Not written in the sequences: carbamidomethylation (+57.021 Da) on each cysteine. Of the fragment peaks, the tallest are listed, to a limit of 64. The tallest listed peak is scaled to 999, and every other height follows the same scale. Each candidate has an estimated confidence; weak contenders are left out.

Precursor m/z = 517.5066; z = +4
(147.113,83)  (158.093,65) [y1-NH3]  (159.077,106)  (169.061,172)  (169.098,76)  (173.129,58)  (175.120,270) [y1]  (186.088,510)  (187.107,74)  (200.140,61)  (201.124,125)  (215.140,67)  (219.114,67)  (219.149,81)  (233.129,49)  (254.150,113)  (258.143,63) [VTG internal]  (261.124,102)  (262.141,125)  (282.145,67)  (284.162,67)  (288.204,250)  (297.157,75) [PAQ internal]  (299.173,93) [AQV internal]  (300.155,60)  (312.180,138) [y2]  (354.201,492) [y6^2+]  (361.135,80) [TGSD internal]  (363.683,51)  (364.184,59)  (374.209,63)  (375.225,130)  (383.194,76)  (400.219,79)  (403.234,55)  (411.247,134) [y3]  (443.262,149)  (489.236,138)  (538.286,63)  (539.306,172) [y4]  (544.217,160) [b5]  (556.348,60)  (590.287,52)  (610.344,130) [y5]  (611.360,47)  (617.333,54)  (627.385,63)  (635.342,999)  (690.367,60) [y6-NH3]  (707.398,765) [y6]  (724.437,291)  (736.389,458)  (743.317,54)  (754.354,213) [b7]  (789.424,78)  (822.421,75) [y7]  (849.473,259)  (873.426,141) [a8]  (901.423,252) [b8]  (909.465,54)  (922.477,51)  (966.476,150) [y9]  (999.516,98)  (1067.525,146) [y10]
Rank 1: GYGHEPLFVTGSDPAQVHR
ID confidence: near certain
Modifications: none
Calculated mass: 2065.9970 Da
Mass error: +0.1 ppm
Organism: Streptomyces rimosus
Order not fixed by the main ion series: G1-E5, P6-L7, G11-S12

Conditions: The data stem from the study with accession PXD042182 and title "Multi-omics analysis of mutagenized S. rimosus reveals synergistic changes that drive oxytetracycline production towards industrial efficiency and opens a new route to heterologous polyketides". Source organism: Streptomyces rimosus subsp. rimosus. Recorded for this sample: material: cells. Digestion enzyme: trypsin. Note that the instrument was Q Exactive HF. The software merged each recognised isotope cluster into one peak at charge 1.